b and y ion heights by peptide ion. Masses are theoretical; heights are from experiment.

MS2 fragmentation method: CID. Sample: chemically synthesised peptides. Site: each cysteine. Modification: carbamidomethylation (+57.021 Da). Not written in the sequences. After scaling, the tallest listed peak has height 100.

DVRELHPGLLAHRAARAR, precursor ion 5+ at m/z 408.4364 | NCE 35
175.12 1 "y1"
182.12 1 "y5^3"
186.11 1 "b3^2"
201.63 1 "y3^2"
215.10 1 "b2"
234.15 1 "y6^3"
237.15 1 "y4^2"
246.16 1 "y2"
272.67 1 "y5^2"
283.15 1 "b7^3"
302.16 1 "b8^3"
303.51 1 "y8^3"
307.17 1 "b5^2"
341.21 2 "y9^3"
350.72 1 "y6^2"
371.20 1 "b3"
375.70 16 "b6^2"
378.90 4 "y10^3"
397.91 18 "y11^3"
402.26 1 "y3"
419.25 1 "y7^2"
430.26 100 "y12^3"
446.91 1 "b12^3"
452.74 3 "b8^2"
454.77 3 "y8^2"
473.29 2 "y4"
475.95 1 "y13^3"
498.95 1 "b13^3"
500.25 8 "b4"
509.28 1 "b9^2"
511.31 3 "y9^2"
513.64 1 "y14^3"
522.63 1 "b14^3"
544.33 1 "y5"
546.31 1 "b15^3"
556.66 1 "y15^3"
565.82 1 "b10^2"
567.85 2 "y10^2"
596.36 4 "y11^2"
598.34 1 "b16^3"
601.34 1 "b11^2"
613.33 5 "b5"
622.02 1 "b17^3"
641.71 1 "y17^3"
644.89 1 "y12^2"
700.43 1 "y6"
713.42 1 "y13^2"
750.39 5 "b6"
847.44 1 "b7"
962.07 1 "y17^2"

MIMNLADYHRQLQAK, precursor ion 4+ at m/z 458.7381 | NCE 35
147.11 1 "y1"
218.15 14 "y2"
230.15 1 "y4^2"
245.13 44 "b2"
248.49 1 "y6^3"
294.18 2 "y7^3"
294.18 2 "y5^2"
346.21 2 "y3"
348.53 39 "y8^3"
372.23 7 "y6^2"
376.17 3 "b3"
386.87 7 "y9^3"
410.55 13 "y10^3"
440.76 31 "y7^2"
448.25 11 "y11^3"
490.22 9 "b4"
522.29 11 "y8^2"
538.93 2 "b13^3"
545.25 5 "b9^2"
567.63 94 "y14^3"
579.80 100 "y9^2"
587.35 17 "y5"
603.30 18 "b5"
615.32 74 "y10^2"
671.86 65 "y11^2"
674.34 6 "b6"
687.33 1 "b11^2"
728.89 89 "y12^2"
743.45 1 "y6"
789.36 4 "b7"
794.41 9 "y13^2"
843.42 1 "b14^2"
850.95 1 "y14^2"
880.51 1 "y7"
952.43 1 "b8"

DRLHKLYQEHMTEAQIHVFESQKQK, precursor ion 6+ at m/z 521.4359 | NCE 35
147.11 1 "y1"
174.76 1 "b4^3"
193.11 1 "b3^2"
202.14 1 "y3^2"
217.46 2 "b5^3"
255.16 6 "b6^3"
261.64 6 "b4^2"
266.17 4 "y4^2"
272.14 8 "b2"
275.17 11 "y2"
309.51 36 "b7^3"
309.68 36 "y5^2"
325.69 67 "b5^2"
331.85 1 "y8^3"
352.20 2 "b8^3"
374.20 8 "y6^2"
377.54 32 "y9^3"
382.23 53 "b6^2"
385.22 9 "b3"
395.21 4 "b9^3"
403.27 17 "y3"
415.23 8 "y10^3"
447.74 29 "y7^2"
463.76 7 "b7^2"
481.60 22 "y12^3"
484.58 13 "b11^3"
497.27 33 "y8^2"
518.26 1 "b12^3"
522.28 3 "b4"
524.61 4 "y13^3"
531.32 10 "y4"
561.28 36 "b13^3"
565.80 40 "y9^2"
584.95 63 "b14^3"
601.97 22 "y15^3"
618.36 24 "y5"
622.34 30 "y10^2"
627.64 70 "b15^3"
647.66 29 "y16^3"
650.37 21 "b5"
660.84 100 "b10^2"
665.34 15 "b16^3"
686.37 17 "y11^2"
690.67 9 "y17^3"
711.02 25 "b17^3"
721.89 52 "y12^2"
726.36 11 "b11^2"
733.36 25 "y18^3"
744.04 11 "b18^3"
747.40 10 "y6"
763.46 4 "b6"
776.89 9 "b12^2"
786.41 29 "y13^2"
787.71 38 "y19^3"
793.07 9 "b19^3"
825.41 6 "y20^3"
836.08 16 "b20^3"
836.94 46 "y14^2"
841.41 10 "b13^2"
865.09 7 "b21^3"
868.11 2 "y21^3"
876.93 11 "b14^2"
894.47 18 "y7"
902.46 12 "y15^2"
913.79 2 "y22^3"
926.52 2 "b7"
940.96 29 "b15^2"
950.48 1 "b23^3"
951.49 1 "y23^3"
970.99 4 "y16^2"
993.54 6 "y8"
997.50 5 "b16^2"
1003.52 1 "y24^3"
1035.51 1 "y17^2"
1054.58 1 "b8"
1099.54 1 "y18^2"
1115.56 1 "b18^2"
1130.60 2 "y9"
1183.62 1 "b9"
1243.68 1 "y10"
1253.62 1 "b20^2"
1297.13 1 "b21^2"
1301.66 1 "y21^2"
1320.68 1 "b10"
1451.72 1 "b11"

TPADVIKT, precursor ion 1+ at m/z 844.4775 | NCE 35
248.16 1 "y2"
270.14 3 "b3"
361.24 4 "y3"
385.17 18 "b4"
460.31 7 "y4"
484.24 68 "b5"
575.34 11 "y5"
597.32 100 "b6"
646.38 9 "y6"
725.42 94 "b7"
743.43 23 "y7"

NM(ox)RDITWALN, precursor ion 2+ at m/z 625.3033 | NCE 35
246.14 12 "y2"
262.09 1 "b2"
317.18 11 "y3"
374.18 1 "b6^2"
418.19 2 "b3"
467.22 2 "b7^2"
494.76 5 "y8^2"
502.73 72 "b8^2"
503.26 72 "y4"
533.21 4 "b4"
559.28 100 "b9^2"
568.28 8 "y9^2"
604.31 14 "y5"
646.30 19 "b5"
717.39 2 "y6"
747.35 19 "b6"
832.42 1 "y7"
933.42 37 "b7"
988.52 7 "y8"
1004.46 42 "b8"
1117.55 12 "b9"
1135.56 1 "y9"

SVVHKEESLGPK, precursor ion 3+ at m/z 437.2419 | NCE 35
147.11 1 "y1"
187.11 7 "b2"
207.64 1 "y4^2"
244.17 1 "y2"
251.16 1 "y5^2"
276.17 1 "b5^2"
286.18 1 "b3"
301.19 2 "y3"
315.68 1 "y6^2"
340.69 1 "b6^2"
380.20 1 "y7^2"
405.21 1 "b7^2"
414.27 1 "y4"
423.24 1 "b4"
444.25 2 "y8^2"
448.73 1 "b8^2"
501.30 2 "y5"
505.27 1 "b9^2"
512.77 16 "y9^2"
533.78 1 "b10^2"
551.33 1 "b5"
562.31 100 "y10^2"
582.31 1 "b11^2"
611.84 2 "y11^2"
630.35 2 "y6"
680.37 1 "b6"
759.39 2 "y7"
809.42 1 "b7"
887.48 4 "y8"
896.45 1 "b8"
1009.53 1 "b9"
1024.54 1 "y9"
1066.55 1 "b10"

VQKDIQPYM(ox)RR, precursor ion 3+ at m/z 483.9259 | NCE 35
166.11 1 "y2^2"
175.12 1 "y1"
228.13 13 "b2"
321.16 1 "y4^2"
331.22 1 "y2"
356.23 1 "b3"
369.69 3 "y5^2"
405.23 1 "b7^2"
433.72 3 "y6^2"
471.26 10 "b4"
478.26 7 "y3"
490.26 11 "y7^2"
547.77 25 "y8^2"
584.34 1 "b5"
611.82 100 "y9^2"
638.33 1 "b10^2"
641.32 1 "y4"
675.85 7 "y10^2"
712.40 1 "b6"
738.37 1 "y5"

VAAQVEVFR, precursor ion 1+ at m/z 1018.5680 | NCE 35
322.19 10 "y2"
370.21 36 "b4"
421.26 100 "y3"
469.28 14 "b5"
550.30 14 "y4"
598.32 69 "b6"
649.37 21 "y5"
697.39 26 "b7"
777.43 16 "y6"
844.46 16 "b8"
848.46 37 "y7"
919.50 10 "y8"

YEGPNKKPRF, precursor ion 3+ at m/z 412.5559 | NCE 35
166.09 1 "y1"
210.12 1 "y3^2"
274.17 1 "y4^2"
293.11 11 "b2"
322.19 1 "y2"
338.22 1 "y5^2"
345.17 1 "b6^2"
350.13 1 "b3"
395.24 1 "y6^2"
419.24 4 "y3"
443.77 2 "y7^2"
447.19 1 "b4"
472.28 100 "y8^2"
535.79 1 "b9^2"
536.80 23 "y9^2"
547.34 1 "y4"
561.23 1 "b5"
675.43 1 "y5"
689.33 1 "b6"
789.47 1 "y6"
817.42 1 "b7"